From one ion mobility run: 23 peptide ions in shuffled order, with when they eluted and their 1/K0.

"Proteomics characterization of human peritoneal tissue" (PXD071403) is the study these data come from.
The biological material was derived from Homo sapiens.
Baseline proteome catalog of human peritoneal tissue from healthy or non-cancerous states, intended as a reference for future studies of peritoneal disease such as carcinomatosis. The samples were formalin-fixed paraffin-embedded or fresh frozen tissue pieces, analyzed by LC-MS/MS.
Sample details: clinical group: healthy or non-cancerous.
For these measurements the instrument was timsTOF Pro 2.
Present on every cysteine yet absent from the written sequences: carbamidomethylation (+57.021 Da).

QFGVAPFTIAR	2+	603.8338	39.9	0.906
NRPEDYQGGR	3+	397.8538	4.5	0.700
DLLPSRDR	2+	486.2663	11.5	0.810
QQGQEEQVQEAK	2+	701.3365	5.2	0.943
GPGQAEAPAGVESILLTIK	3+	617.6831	36.8	0.903
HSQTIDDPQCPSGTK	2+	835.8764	7.2	1.029
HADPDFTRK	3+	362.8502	5.6	0.676
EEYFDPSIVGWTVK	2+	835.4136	41.4	1.051
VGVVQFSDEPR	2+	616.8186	19.0	0.916
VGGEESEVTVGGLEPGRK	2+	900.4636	16.0	1.130
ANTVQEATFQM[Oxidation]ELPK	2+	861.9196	22.4	1.065
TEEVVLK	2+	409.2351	10.9	0.782
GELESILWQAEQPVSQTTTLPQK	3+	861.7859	36.6	1.067
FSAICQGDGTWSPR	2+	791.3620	22.4	1.013
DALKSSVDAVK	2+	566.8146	10.6	0.889
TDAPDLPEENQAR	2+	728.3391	12.7	0.951
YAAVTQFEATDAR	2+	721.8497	18.3	0.983
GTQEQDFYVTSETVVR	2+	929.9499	24.4	1.090
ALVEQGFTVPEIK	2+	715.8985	30.3	0.987
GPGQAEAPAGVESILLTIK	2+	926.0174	37.1	1.128
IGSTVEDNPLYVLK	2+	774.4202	31.4	1.029
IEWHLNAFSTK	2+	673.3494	42.0	0.961
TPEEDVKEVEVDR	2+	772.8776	13.7	1.020